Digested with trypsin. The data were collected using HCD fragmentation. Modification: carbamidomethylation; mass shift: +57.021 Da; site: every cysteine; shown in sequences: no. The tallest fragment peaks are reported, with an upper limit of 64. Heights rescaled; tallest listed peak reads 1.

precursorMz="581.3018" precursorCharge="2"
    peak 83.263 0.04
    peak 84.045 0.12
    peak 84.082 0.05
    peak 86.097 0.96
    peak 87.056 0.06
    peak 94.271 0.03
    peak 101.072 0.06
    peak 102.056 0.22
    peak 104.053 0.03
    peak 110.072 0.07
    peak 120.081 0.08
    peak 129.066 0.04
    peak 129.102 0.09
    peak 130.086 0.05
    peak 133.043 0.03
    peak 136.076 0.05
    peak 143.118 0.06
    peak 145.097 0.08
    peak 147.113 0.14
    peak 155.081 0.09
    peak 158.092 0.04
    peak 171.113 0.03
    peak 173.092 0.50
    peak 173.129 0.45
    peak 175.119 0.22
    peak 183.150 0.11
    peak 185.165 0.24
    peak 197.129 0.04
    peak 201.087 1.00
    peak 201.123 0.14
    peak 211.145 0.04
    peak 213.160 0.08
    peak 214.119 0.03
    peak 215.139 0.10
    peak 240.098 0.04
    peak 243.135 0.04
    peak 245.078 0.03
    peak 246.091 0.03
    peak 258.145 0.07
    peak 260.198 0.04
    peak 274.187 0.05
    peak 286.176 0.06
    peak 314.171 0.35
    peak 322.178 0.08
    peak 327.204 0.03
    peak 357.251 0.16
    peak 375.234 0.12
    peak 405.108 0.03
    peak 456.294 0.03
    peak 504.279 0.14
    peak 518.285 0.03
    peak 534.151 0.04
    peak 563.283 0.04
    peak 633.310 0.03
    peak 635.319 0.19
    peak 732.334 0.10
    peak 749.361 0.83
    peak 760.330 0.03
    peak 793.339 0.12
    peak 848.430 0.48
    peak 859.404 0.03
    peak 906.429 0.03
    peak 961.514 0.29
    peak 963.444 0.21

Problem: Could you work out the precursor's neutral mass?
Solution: 1160.589 Da, i.e. (m/z − 1.00728) × 2.

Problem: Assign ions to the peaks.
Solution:
175.119 → y1 +R
274.187 → y2 +V
375.234 → y3 +T
504.279 → y4 +E
635.319 → y5 +M
749.361 → y6 +N
848.430 → y7 +V
961.514 → y8 +L
201.087 → b2 +AE
314.171 → b3 +L
158.092 → y1-NH3
732.334 → y6-NH3
173.092 → a2
286.176 → a3
173.129 → internal-TV-CO
185.165 → internal-LV-CO
201.123 → internal-TV
213.160 → internal-LV
214.119 → internal-VN
215.139 → internal-EL-CO
243.135 → internal-EL
246.091 → internal-NM
327.204 → internal-LVN
84.045 → immonium E-H2O
86.097 → immonium L/I
87.056 → immonium N
102.056 → immonium E
104.053 → immonium M

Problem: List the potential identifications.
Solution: AELVNMETVR
Reliability: 99%
Next best: none close

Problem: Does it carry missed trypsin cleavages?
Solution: Count: 0.